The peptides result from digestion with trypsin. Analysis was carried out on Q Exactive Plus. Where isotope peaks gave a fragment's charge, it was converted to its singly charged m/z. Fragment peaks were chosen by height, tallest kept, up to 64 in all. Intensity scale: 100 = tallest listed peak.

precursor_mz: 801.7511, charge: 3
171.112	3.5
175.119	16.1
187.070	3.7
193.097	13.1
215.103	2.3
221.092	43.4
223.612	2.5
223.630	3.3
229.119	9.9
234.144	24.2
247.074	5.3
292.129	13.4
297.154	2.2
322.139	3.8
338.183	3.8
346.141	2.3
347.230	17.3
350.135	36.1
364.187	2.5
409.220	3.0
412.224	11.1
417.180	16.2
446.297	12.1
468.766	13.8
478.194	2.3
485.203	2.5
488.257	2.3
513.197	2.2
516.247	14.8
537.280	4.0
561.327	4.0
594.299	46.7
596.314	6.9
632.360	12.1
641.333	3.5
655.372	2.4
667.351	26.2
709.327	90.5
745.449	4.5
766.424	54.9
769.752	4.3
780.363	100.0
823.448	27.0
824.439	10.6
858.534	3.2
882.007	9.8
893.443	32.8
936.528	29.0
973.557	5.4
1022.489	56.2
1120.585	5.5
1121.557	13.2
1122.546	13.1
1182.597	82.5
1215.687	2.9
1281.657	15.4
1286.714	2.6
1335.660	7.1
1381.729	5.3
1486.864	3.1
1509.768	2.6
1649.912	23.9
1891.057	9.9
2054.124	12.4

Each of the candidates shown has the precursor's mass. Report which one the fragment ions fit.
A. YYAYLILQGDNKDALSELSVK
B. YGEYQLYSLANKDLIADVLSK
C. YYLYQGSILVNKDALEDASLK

Final answer: B, YGEYQLYSLANKDLIADVLSK. Series b and y, matched ions: 2 for A, 19 for B and 2 for C.

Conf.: confident, 99%
Labelled peaks:
| m/z | ion |
|---|---|
| 193.097 | a2 |
| 221.092 | b2 |
| 234.144 | y2 |
| 322.139 | a3 |
| 347.230 | y3 |
| 350.135 | b3 |
| 364.187 | internal LYS |
| 446.297 | y4 |
| 478.194 | internal GEYQ |
| 485.203 | a4 |
| 513.197 | b4 |
| 561.327 | y5 |
| 632.360 | y6 |
| 745.449 | y7 |
| 858.534 | y8 |
| 882.007 | y16 2+ |
| 973.557 | y9 |
| 1120.585 | y20 2+ |
| 1215.687 | y11 |
| 1286.714 | y12 |
| 1486.864 | y14 |
| 1649.912 | y15 |
| 1891.057 | y17 |
| 2054.124 | y18 |